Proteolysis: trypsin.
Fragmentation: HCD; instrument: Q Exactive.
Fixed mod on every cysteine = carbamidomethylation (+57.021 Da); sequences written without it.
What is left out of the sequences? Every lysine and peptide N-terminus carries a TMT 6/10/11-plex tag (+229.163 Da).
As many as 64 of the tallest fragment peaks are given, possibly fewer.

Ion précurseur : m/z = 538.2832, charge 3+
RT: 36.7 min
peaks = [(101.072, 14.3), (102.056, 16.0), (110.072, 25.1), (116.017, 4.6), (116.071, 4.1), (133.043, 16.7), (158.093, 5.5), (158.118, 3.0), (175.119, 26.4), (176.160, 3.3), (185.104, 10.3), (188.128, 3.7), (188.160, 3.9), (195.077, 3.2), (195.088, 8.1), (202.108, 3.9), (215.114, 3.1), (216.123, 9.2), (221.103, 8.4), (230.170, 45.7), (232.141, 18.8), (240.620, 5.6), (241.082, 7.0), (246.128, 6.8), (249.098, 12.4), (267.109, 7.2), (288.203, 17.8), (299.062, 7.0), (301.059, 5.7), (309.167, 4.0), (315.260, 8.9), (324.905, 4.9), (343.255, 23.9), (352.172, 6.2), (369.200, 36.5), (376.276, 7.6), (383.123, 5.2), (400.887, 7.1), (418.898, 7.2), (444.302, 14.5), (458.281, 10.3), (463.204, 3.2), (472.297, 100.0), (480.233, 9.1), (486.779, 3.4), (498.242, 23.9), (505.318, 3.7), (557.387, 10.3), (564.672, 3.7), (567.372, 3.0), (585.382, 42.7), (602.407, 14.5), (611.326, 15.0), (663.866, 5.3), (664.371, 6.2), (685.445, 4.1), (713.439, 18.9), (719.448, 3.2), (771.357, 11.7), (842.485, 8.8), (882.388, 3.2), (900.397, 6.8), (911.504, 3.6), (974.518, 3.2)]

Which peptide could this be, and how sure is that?
LELQECLEHGR
Est. probability: 0.99
Other contenders: none

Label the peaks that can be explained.
175.119 y1; 232.141 y2; 369.200 y3; 185.104 y3^2; 498.242 y4; 611.326 y5; 771.357 y6; 900.397 y7; 343.255 b1; 472.297 b2; 585.382 b3; 713.439 b4; 842.485 b5; 158.093 y1-17; 215.114 y2-17; 352.172 y3-17; 480.233 y4-18; 240.620 y4-18^2; 882.388 y7-18; 567.372 b3-18; 315.260 a1; 444.302 a2; 557.387 a3; 685.445 a4; 195.088 int. HG; 249.098 int. EH-18; 267.109 int. EH; 101.072 Q immonium; 102.056 E immonium; 110.072 H immonium; 133.043 C(cam) immonium; 230.170 whole tag

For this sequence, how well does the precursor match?
Taking 538.2820 as the calculated m/z, the error equals +2.2 ppm.